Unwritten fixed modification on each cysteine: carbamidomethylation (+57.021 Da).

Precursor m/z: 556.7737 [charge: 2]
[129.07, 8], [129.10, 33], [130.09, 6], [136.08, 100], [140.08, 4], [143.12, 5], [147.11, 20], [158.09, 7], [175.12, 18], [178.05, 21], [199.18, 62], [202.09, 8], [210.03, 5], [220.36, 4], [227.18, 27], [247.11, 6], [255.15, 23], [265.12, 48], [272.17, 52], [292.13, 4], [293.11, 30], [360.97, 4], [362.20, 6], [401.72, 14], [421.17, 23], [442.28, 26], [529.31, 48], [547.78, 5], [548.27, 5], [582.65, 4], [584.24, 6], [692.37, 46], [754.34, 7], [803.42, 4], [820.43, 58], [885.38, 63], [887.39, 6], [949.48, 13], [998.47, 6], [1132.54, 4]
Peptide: YEQYSGIPR
Confidence: near certain, 99%
PTMs: none; Molecular formula: C50H73N13O16; Precursor mass error: +2.7 ppm; Bonds covered: 7 of 8; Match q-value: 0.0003; Taxon: Dictyostelium discoideum; Precursor neutral mass: 1111.533 Da; Stretches of unproven order: G6-I7
Annotation:
y(1)+	175.12
y(2)+	272.17
y(4)+	442.28
y(5)+	529.31
y(6)+	692.37
y(7)+	820.43
y(8)+	949.48
b(2)+	293.11
b(3)+	421.17
b(4)+	584.24
y(1)-NH3+	158.09
y(2)-NH3+	255.15
y(7)-H2O++	401.72
a(2)+	265.12
parent-NH3++	548.27
int. QY	292.13
imm(Y)	136.08

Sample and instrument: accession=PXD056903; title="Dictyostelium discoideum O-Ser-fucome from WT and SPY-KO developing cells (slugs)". Taxonomy: Dictyostelium discoideum. Digested with trypsin. Spectra were recorded on Q Exactive Plus using HCD fragmentation.